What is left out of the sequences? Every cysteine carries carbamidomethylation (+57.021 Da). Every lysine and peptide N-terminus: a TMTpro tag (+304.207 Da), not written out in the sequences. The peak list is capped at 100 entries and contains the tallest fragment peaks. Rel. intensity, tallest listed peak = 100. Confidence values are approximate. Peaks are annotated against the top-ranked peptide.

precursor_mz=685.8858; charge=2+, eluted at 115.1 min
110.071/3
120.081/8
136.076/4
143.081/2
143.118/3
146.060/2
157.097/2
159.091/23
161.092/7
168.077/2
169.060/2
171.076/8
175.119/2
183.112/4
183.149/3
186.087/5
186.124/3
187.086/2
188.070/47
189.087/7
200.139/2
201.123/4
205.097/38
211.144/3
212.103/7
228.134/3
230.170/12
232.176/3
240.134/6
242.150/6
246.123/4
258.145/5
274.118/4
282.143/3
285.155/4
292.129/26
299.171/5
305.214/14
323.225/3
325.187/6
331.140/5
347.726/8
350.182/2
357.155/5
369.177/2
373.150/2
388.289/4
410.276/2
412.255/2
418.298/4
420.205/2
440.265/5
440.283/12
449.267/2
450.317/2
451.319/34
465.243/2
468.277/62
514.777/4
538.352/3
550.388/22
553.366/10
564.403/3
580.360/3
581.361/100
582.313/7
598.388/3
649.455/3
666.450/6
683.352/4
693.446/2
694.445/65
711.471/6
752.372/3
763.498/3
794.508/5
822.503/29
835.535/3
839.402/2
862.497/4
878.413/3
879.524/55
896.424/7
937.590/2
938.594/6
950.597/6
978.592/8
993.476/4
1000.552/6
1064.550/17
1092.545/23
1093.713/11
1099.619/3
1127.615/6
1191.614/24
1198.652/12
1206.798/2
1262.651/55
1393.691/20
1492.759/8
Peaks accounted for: y1 +W 205.097; y2 +S 292.129; b1 +Y 468.277; b2 +I 581.361; b3 +L 694.445; b4 +Q 822.503; b5 +G 879.524; b6 +V 978.592; y1-H2O 187.086; y2-H2O 274.118; b5-NH3 862.497; a1 440.283; a2 553.366; a3 666.450; a4 794.508; a6 950.597; int GV 157.097; int TS-CO 161.092; int TS-H2O 171.076; int VT-H2O 183.112; int QG 186.087; int TS 189.087; int VT 201.123; int GVT-H2O 240.134; int LQ 242.150; int GVT 258.145; int QGV 285.155; int LQG 299.171; int ILQG 412.255; imm Y 136.076; imm W 159.091; whole tag 305.214
Rank 1: YILQGVTSW
P(correct): 99%
Also possible: none close
Theoretical neutral mass: 1369.7566 Da
Precursor mass error: +0.3 ppm
Matched intensity: 53%
Protein: Plasminogen (Plg, P20918)
Residues whose order the peaks leave open: none

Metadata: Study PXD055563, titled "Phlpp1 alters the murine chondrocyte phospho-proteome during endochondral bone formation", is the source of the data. The sample derives from Mus musculus. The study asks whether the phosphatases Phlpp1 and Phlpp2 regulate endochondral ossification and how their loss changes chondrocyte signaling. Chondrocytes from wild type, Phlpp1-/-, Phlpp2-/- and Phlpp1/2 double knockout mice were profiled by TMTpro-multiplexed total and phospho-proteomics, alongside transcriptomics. Recorded for this sample: material: chondrocytes; extract: total protein (unenriched); fraction: 05. Digestion of the proteins employed trypsin. The experiment used Orbitrap Fusion Lumos as its mass spectrometer.